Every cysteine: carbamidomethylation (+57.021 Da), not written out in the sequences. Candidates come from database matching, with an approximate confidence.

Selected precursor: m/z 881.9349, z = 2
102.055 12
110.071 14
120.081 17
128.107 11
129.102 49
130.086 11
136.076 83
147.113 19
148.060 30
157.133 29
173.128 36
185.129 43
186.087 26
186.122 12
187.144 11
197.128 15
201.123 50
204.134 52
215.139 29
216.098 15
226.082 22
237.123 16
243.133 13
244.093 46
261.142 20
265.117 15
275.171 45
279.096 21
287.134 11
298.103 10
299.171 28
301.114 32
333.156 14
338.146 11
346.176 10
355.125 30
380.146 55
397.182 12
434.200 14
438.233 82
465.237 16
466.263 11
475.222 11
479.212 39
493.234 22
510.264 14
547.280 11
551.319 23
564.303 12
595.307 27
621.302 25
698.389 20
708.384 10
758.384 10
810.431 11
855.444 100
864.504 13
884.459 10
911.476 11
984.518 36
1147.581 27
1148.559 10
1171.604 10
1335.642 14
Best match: IANEGMYTGQFIYAGK
How sure: secure
Theoretical neutral mass: 1761.8396 Da; Error: +8.9 ppm; Explained intensity: 42%; Bond coverage: 11 of 15; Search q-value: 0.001; Protein's organism: Neurospora crassa; Neutral mass: 1761.855 Da
Annotated peaks:
136.08,immonium Y
438.23,y4
204.13,y2
129.10,y1-H2O
275.17,y3
185.13,b2
984.52,y9
301.11,internal-NEG
157.13,a2
299.17,b3
1147.58,y10
551.32,y5
698.39,y6
147.11,y1
120.08,immonium F
1335.64,y12
333.16,internal-GQF
186.12,y2-H2O
102.06,immonium E
130.09,y1-NH3
287.13,internal-TGQ

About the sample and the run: The sample was taken from Neurospora crassa. Experimental condition: strain: FGSC 2489; genotype: wild type; medium: Vogel's salts, pre-grown on 2% sucrose; treatment: glucomannodextrins; dose: 2 mM; time: 2 minute. Enzymatic digestion was performed using trypsin. MS/MS acquired on Q Exactive.